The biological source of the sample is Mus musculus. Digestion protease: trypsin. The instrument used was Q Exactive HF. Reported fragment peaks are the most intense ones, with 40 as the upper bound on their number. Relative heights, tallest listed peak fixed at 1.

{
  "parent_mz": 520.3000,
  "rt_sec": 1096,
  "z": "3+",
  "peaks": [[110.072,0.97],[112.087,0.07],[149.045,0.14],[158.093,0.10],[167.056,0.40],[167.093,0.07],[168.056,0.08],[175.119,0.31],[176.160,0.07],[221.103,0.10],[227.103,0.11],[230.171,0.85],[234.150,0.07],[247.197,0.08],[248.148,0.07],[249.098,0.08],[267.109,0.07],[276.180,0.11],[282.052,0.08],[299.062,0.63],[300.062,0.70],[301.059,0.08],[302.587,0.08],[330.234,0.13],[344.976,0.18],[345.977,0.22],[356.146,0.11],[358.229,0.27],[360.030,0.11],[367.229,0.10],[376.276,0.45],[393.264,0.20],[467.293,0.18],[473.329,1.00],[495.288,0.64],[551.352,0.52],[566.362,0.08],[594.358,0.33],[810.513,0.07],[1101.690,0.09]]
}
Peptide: (tmt)-QHVPEEHPK(tmt)
Est. probability: 0.95
Mods: a TMT 6/10/11-plex tag on the N-terminus and a TMT 6/10/11-plex tag on K9; Monoisotopic mass: 1557.8669 Da; Precursor error: +7.2 ppm; Explained intensity: 54%; Cleavages seen: 5 of 8; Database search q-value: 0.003; Protein match: Protein unc-45 homolog B (Unc45b, Q8CGY6); Protein positions: 604-612; Protein's organism: Mus musculus; Neutral mass: 1557.878 Da; Order not shown by the fragments: P4-H7
Ion assignments: 110.07: imm. H; 227.10: int PE; 230.17: whole tag; 248.15: b2(2+); 249.10: int EH-18; 267.11: int EH; 330.23: a1; 356.15: int PEE; 358.23: b1; 376.28: y1; 467.29: a2; 473.33: y2; 495.29: b2; 566.36: a3; 594.36: b3